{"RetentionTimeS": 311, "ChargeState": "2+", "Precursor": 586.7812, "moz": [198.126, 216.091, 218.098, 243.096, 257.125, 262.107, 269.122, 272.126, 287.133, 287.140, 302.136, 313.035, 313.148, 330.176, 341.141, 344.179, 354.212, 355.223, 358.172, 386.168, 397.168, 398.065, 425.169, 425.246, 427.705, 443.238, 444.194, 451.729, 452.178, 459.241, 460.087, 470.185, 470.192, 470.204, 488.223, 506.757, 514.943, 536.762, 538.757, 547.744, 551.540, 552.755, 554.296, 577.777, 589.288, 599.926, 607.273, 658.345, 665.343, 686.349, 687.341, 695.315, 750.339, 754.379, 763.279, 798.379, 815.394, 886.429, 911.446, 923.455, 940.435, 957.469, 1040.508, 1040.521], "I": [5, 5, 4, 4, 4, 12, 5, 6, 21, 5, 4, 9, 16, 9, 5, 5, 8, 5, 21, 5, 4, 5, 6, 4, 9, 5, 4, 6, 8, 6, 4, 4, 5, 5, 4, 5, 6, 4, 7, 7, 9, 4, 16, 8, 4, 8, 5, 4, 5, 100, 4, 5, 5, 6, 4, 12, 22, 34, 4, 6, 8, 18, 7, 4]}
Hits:
- TNAAEPQKAEN | 99%
Molecular formula: C47H77N15O20
Matched intensity: 57%
Species: Mus musculus
Neutral mass: 1171.548 Da
Order not fixed by the main ion series: T1-N2, Q7-A9
Peak assignments:
mz,ion
257.13,int(NAA)
262.11,y2
269.12,b3-H2O
272.13,int(AAE)
287.13,b3
330.18,a4
341.14,b4-NH3
354.21,int(PQK)
358.17,b4
386.17,int(NAAE)
470.19,b5-NH3
554.30,int(PQKAE)
577.78,parent-H2O^2
589.29,y5
686.35,y6
815.39,y7
886.43,y8
911.45,b9
940.44,y9-NH3
957.47,y9
1040.51,b10

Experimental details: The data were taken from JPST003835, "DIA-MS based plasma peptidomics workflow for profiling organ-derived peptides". Sample from Mus musculus. Sample details: material: cerebellum; extract: endogenous peptide extract. No protease was used to prepare these peptides. The spectra were recorded on timsTOF HT.